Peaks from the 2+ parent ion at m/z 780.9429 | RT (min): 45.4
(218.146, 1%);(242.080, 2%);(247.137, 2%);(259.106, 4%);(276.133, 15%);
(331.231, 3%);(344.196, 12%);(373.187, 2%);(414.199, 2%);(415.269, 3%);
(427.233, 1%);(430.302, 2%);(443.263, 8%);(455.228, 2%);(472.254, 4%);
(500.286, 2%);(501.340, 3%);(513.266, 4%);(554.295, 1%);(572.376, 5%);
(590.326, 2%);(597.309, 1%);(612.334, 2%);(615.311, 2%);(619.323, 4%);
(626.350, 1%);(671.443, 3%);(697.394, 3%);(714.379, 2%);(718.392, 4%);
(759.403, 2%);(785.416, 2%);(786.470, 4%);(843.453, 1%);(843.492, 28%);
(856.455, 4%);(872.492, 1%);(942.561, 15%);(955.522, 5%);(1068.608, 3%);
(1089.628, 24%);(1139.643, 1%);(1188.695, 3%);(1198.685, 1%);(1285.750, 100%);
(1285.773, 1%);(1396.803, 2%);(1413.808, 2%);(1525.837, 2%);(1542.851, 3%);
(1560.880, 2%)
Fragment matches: 218.146 y2 +AK | 331.231 y3 +I | 430.302 y4 +V | 501.340 y5 +A | 572.376 y6 +A | 671.443 y7 +V | 786.470 y8 +D | 843.492 y9 +G | 942.561 y10 +V | 1089.628 y11 +F | 1188.695 y12 +V | 1285.750 y13 +P | 1413.808 y14 +Q | 276.133 b2 +FQ | 373.187 b3 +P | 472.254 b4 +V | 619.323 b5 +F | 718.392 b6 +V | 259.106 b2-NH3 | 455.228 b4-NH3 | 1560.880 prec | 344.196 int(PVF) | 443.263 int(PVFV) | 500.286 int(PVFVG) | 615.311 int(PVFVGD)
Rank 1: FQPVFVGDVAAVIAK
Estimated probability: 0.99
Modifications: none
Formula: C75H117N17O19
Precursor error: +0.1 ppm
Matched intensity: 82%
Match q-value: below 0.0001
Protein: NADH-ubiquinone oxidoreductase subunit (CCNA_03718, A0A0H3CCA7)
Position in protein: 184-198
Precursor neutral mass: 1559.871 Da
Residues the ladder does not order: A14-K15

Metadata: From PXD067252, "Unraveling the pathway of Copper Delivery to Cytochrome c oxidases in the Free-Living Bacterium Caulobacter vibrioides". The sample is from Caulobacter vibrioides NA1000. Sample details: strain: NA1000; material: whole cells. The enzyme used for digestion was trypsin. Data were collected on timsTOF Pro.